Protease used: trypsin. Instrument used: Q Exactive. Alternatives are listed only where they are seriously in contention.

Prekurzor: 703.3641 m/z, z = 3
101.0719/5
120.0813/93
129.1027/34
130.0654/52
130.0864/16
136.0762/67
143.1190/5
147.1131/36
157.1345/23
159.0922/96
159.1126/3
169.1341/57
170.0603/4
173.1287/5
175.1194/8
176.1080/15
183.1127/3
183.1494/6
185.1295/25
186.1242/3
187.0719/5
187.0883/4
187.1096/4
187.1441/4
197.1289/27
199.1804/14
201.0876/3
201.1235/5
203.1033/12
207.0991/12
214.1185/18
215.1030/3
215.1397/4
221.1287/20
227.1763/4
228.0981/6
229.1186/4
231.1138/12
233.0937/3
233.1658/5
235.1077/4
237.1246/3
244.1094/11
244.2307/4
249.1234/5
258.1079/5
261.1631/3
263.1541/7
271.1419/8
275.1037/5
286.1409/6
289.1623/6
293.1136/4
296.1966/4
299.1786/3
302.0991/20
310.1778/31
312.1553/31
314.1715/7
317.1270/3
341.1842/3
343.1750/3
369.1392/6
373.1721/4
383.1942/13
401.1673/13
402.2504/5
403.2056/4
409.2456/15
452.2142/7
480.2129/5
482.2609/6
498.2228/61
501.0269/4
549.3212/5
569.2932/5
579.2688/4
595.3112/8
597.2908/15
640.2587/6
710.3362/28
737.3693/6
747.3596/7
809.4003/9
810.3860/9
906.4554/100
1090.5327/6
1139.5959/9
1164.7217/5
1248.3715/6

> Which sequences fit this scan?
LAEYGVNVWGLPVDADVYK
How sure: 99%

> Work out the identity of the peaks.
129.1027 is y1-H2O; 130.0864 is y1-NH3; 136.0762 is imm Y; 147.1131 is y1; 157.1345 is a2; 159.0922 is imm W; 185.1295 is b2; 271.1419 is internal GVN; 286.1409 is internal VDA; 302.0991 is internal DAD; 310.1778 is y2; 312.1553 is internal PVD; 314.1715 is b3; 343.1750 is internal VWG; 383.1942 is internal PVDA; 401.1673 is internal VDAD; 409.2456 is y3; 498.2228 is internal PVDAD; 595.3112 is y5; 597.2908 is internal PVDADV; 710.3362 is y6; 747.3596 is b7; 809.4003 is y7; 906.4554 is y8

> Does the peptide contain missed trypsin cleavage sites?
Missed sites: 0.

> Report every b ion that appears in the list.
b2, b3 and b7.